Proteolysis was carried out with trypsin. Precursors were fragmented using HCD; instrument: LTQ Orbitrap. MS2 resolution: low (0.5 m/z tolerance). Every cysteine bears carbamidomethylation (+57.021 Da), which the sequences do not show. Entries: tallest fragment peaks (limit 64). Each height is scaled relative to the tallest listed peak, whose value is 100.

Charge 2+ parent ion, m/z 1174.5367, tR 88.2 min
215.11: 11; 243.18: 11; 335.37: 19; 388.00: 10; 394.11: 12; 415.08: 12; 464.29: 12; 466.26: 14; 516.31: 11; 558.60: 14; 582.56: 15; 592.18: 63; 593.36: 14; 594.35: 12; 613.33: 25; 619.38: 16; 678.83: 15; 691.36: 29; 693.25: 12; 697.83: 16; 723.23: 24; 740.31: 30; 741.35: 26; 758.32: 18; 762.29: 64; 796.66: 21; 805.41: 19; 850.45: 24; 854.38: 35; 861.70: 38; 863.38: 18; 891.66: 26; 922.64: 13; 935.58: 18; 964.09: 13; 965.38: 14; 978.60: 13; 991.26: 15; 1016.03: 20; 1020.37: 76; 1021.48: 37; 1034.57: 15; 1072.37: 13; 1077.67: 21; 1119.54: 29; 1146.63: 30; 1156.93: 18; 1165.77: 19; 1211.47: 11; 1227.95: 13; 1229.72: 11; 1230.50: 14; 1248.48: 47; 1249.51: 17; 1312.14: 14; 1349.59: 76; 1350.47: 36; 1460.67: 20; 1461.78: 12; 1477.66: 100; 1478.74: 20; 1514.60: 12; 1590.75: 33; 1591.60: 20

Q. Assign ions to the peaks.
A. 215.11 a2, 243.18 b2, 335.37 y2, 415.08 b4, 464.29 y3, 592.18 y4, 593.36 y4 isotope, 613.33 b6-NH3, 691.36 y5, 740.31 b7-H2O, 758.32 b7, 762.29 y6, 854.38 b8-NH3, 1020.37 y8, 1021.48 y8 isotope, 1119.54 y9, 1165.77 prec-H2O^2+, 1211.47 b11-H2O, 1229.72 b11, 1230.50 y10-H2O, 1248.48 y10, 1249.51 y10 isotope, 1349.59 y11, 1350.47 y11 isotope, 1460.67 y12-NH3, 1461.78 y12-NH3 isotope, 1477.66 y12, 1478.74 y12 isotope, 1590.75 y13, 1591.60 y13 isotope

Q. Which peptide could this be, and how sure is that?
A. LEGDNTQLQTEVEEAVQECR, firm

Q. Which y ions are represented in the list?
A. y2, y3, y4, y5, y6, y8, y9, y10, y11, y12 and y13.